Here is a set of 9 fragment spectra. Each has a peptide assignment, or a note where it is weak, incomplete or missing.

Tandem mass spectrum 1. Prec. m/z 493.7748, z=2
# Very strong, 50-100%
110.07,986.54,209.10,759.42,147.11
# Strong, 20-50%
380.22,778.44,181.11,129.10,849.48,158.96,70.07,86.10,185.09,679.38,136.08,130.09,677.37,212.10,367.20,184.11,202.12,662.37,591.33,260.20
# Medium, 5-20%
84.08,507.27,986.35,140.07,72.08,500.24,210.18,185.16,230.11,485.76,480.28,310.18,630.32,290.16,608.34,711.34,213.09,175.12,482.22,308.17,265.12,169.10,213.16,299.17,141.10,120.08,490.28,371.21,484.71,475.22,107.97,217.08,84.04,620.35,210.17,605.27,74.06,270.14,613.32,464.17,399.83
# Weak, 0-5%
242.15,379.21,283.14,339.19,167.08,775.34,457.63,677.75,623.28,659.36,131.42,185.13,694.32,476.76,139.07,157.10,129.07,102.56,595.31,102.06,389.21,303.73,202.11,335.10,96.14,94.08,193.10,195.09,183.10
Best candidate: HAVAGAIGYK
How sure: 99%
Modified residues: none
Backbone bonds with an ion: 8 of 9
Peak identities: 72.08 = immonium V, 84.08 = immonium K-NH3, 86.10 = immonium L/I, 110.07 = immonium H, 129.07 = int(AG), 129.10 = y1-H2O, 130.09 = y1-NH3, 136.08 = immonium Y, 147.11 = y1, 181.11 = a2, 185.13 = int(AI), 209.10 = b2, 242.15 = int(AVA), 290.16 = b3-H2O, 299.17 = int(AVAG), 308.17 = b3, 310.18 = y2, 339.19 = b8^2, 367.20 = y3, 379.21 = b4, 480.28 = y4, 507.27 = b6, 608.34 = y6, 620.35 = b7, 659.36 = b8-H2O, 677.37 = b8, 679.38 = y7, 778.44 = y8, 849.48 = y9, 986.54 = p

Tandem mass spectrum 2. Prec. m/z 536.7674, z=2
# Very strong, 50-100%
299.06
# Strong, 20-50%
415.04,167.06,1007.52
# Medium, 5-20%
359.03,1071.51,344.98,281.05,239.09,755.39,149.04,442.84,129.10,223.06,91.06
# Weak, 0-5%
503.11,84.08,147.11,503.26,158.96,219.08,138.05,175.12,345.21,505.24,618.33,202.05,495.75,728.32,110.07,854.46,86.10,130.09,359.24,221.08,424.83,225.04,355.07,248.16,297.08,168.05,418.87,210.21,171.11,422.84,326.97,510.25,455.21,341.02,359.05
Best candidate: AM(ox)VHLC(cam)PTK
How sure: 90%
Modified residues: oxidation on M2 and carbamidomethylation on C6
Backbone bonds with an ion: 7 of 8
Peak identities: 84.08 = immonium K-NH3, 86.10 = immonium L/I, 110.07 = immonium H, 129.10 = y1-H2O, 130.09 = y1-NH3, 147.11 = y1, 219.08 = b2, 248.16 = y2, 345.21 = y3, 455.21 = b4, 505.24 = y4, 618.33 = y5, 728.32 = b6, 755.39 = y6, 854.46 = y7

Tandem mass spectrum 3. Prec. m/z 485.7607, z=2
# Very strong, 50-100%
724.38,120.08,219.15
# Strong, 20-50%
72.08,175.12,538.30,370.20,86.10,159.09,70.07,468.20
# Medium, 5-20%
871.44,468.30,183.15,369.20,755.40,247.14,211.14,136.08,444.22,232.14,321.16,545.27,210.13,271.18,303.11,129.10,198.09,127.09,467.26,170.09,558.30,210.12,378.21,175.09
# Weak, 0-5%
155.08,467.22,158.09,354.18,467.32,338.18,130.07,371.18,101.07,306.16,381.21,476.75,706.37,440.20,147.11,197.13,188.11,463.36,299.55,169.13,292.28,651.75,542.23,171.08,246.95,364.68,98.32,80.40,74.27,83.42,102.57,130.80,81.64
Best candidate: VFWSLYR
How sure: 99%
Modified residues: none
Backbone bonds with an ion: 5 of 6
Peak identities: 72.08 = immonium V, 86.10 = immonium L/I, 120.08 = immonium F, 136.08 = immonium Y, 158.09 = y1-NH3, 159.09 = immonium W, 175.12 = y1, 219.15 = a2, 247.14 = b2, 321.16 = y2-NH3, 338.18 = y2, 354.18 = y5-NH3^2, 538.30 = y4, 706.37 = y5-H2O, 724.38 = y5, 871.44 = y6

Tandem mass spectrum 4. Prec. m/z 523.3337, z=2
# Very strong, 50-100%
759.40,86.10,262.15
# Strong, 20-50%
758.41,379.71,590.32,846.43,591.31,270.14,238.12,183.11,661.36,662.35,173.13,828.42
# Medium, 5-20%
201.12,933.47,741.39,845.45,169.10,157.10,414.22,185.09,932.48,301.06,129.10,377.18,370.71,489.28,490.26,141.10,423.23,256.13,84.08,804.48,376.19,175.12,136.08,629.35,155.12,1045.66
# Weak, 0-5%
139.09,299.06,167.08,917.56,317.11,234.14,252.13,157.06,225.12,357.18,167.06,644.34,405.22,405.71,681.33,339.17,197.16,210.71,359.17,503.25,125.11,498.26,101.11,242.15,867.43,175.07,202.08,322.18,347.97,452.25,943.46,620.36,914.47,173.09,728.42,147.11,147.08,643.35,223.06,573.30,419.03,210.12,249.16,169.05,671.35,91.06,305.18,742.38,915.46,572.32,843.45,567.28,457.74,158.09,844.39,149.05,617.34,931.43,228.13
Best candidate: KIALTTLASK
How sure: 90%
Modified residues: none
Backbone bonds with an ion: 6 of 9
Peak identities: 84.08 = immonium K-NH3, 86.10 = immonium L/I, 101.11 = a1, 129.10 = y1-H2O, 147.11 = y1, 234.14 = y2, 305.18 = y3, 620.36 = y6, 804.48 = y8, 917.56 = y9, 1045.66 = p

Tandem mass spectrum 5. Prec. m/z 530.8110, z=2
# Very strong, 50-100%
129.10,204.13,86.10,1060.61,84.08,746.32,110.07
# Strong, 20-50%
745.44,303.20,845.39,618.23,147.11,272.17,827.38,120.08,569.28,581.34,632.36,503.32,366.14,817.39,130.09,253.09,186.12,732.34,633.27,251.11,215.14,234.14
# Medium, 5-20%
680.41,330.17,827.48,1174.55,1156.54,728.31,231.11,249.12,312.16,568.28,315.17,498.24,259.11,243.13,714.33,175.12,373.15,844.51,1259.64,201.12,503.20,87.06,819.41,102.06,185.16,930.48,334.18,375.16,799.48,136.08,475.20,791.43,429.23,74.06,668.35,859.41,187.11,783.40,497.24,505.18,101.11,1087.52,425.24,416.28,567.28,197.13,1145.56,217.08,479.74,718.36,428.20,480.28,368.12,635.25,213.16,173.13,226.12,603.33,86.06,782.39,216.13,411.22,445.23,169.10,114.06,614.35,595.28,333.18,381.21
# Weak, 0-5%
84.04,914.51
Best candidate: IRPVDVFSK
How sure: 99%
Modified residues: none
Backbone bonds with an ion: 5 of 8
Peak identities: 84.08 = immonium K-NH3, 86.10 = immonium L/I, 101.11 = immonium K, 120.08 = immonium F, 129.10 = y1-H2O, 130.09 = y1-NH3, 147.11 = y1, 216.13 = y2-H2O, 234.14 = y2, 381.21 = y3, 480.28 = y4, 581.34 = b5, 680.41 = b6, 791.43 = y7, 799.48 = a7, 827.48 = b7, 914.51 = b8, 1060.61 = p

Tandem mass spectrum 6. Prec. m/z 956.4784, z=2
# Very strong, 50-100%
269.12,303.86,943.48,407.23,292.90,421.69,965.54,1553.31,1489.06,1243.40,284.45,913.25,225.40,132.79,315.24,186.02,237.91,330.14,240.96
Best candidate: EPPGNVFDIPPGGEVPYK
How sure: 60%
Peak identities: 407.23 = y3, 943.48 = y9

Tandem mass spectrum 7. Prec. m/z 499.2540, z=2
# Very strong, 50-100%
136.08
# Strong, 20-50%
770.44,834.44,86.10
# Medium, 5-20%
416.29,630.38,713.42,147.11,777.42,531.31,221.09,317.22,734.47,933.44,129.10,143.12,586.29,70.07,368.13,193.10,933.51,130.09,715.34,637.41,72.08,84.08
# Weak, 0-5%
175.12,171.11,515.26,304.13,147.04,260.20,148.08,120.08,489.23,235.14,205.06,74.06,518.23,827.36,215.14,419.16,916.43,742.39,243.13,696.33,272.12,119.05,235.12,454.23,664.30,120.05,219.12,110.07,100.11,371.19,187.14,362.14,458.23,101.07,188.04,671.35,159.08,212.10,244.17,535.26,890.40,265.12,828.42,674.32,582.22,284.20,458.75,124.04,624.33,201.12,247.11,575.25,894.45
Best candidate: YGM(ox)VDVGIK
How sure: 99%
Modified residues: oxidation on M3
Backbone bonds with an ion: 8 of 8
Peak identities: 72.08 = immonium V, 84.08 = immonium K-NH3, 86.10 = immonium L/I, 129.10 = y1-H2O, 130.09 = y1-NH3, 136.08 = immonium Y, 143.12 = int(GI-CO), 147.11 = y1, 171.11 = int(GI), 193.10 = a2, 205.06 = int(GM(ox)), 219.12 = int(M(ox)V-CO), 221.09 = b2, 247.11 = int(M(ox)V), 260.20 = y2, 272.12 = int(DVG), 304.13 = b3-CH4SO, 317.22 = y3, 362.14 = int(M(ox)VD), 368.13 = b3, 371.19 = int(VDVG), 416.29 = y4, 419.16 = int(GM(ox)VD), 518.23 = b5-CH4SO, 531.31 = y5, 582.22 = b5, 630.38 = y6, 674.32 = b7-CH4SO, 713.42 = y7-CH4SO, 770.44 = y8-CH4SO, 777.42 = y7, 834.44 = y8

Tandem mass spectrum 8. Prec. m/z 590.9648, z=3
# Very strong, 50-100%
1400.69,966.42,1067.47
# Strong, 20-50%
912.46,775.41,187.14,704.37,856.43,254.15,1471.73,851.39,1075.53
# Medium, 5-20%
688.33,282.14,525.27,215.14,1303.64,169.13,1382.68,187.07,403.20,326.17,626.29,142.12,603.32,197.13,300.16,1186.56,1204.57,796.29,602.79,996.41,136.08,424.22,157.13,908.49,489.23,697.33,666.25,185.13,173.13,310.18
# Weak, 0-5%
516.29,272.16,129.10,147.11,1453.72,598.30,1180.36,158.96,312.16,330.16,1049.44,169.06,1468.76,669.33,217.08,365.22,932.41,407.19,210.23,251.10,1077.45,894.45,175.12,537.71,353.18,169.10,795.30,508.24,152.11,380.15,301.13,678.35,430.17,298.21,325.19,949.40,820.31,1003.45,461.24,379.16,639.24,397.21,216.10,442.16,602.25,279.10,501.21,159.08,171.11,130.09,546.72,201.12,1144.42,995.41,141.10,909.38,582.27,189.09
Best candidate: EGIAPVEYHATSIGNGR
How sure: 99%
Modified residues: none
Backbone bonds with an ion: 13 of 16
Peak identities: 136.08 = immonium Y, 141.10 = int(AP-CO), 157.13 = int(IA-CO), 159.08 = a2, 169.06 = b2-H2O, 169.10 = int(AP), 169.13 = int(PV-CO), 171.11 = int(GI), 173.13 = int(SI-CO), 175.12 = y1, 185.13 = int(IA), 187.07 = b2, 189.09 = int(TS), 197.13 = int(PV), 201.12 = int(SI), 272.16 = a3, 282.14 = b3-H2O, 300.16 = b3, 301.13 = int(YH), 326.17 = int(PVE), 353.18 = b4-H2O, 397.21 = int(APVE), 403.20 = y4, 430.17 = int(EYH), 489.23 = int(PVEY), 501.21 = int(EYHA), 516.29 = y5, 602.79 = y11^2, 603.32 = y6, 626.29 = int(PVEYH), 678.35 = b7-H2O, 697.33 = int(PVEYHA), 704.37 = y7, 775.41 = y8, 894.45 = y9-H2O, 912.46 = y9, 1075.53 = y10, 1186.56 = y11-H2O, 1204.57 = y11, 1303.64 = y12, 1382.68 = y13-H2O, 1400.69 = y13, 1453.72 = y14-H2O, 1471.73 = y14

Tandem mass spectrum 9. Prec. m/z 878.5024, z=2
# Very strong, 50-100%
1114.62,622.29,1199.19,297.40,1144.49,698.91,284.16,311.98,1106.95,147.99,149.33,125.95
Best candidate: STLLNLLGALDRPTSGK
How sure: 60%
Peak identities: 284.16 = b3-H2O, 1114.62 = y11

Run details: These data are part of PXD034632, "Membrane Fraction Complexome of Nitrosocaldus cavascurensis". The sample analysed here came from Candidatus Nitrosocaldus cavascurensis. Digested with trypsin. Instrument: Q Exactive HF. Multiply charged fragments may be listed at their singly charged m/z, since the data were charge-deconvoluted.